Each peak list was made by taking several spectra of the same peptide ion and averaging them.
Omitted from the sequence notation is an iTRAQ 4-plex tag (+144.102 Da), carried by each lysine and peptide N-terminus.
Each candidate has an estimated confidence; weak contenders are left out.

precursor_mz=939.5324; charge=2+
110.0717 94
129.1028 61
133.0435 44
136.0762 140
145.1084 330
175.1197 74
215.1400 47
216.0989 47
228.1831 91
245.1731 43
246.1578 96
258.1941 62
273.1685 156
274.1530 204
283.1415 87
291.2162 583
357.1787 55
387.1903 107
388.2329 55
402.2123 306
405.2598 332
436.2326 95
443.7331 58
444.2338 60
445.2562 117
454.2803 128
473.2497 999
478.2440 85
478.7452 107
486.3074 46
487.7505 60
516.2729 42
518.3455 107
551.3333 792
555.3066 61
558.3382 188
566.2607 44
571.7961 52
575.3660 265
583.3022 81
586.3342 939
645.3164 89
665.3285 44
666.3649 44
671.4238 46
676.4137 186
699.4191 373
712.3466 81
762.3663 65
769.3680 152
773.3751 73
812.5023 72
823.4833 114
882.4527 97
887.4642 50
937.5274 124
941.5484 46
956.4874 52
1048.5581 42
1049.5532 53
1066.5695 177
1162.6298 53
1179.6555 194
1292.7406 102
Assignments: {"b3": 473.2497, "b4": 586.3342, "y1": 291.2162, "b5": 699.4191, "y2": 405.2598, "cleaved tag": 145.1084, "b2": 402.2123, "y4": 575.3660, "b1": 274.1530, "y9": 1179.6555, "y4-NH3": 558.3382, "y5": 676.4137, "y8": 1066.5695, "y7": 937.5274, "a3": 445.2562, "y6": 823.4833, "y3": 518.3455, "y10": 1292.7406, "a1": 246.1578, "b6": 812.5023, "y2-NH3": 388.2329, "internal IEN": 357.1787, "y8-H2O iso1": 1049.5532, "y9-NH3": 1162.6298, "a5": 671.4238, "b7": 941.5484, "y8-H2O": 1048.5581}
Match: EQALIIENFTGLNK
Certainty: firm, 99%
Not ruled out: n/a
Chemical formula: C79[13C]6H140N20[15N]2O25; Calculated mass: 1877.0502 Da; Intensity explained: 64%; Backbone bonds with an ion: 13 of 13; Residues whose order the peaks leave open: none

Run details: The sample comes from Plasmodium falciparum. The spectra were recorded with HCD fragmentation.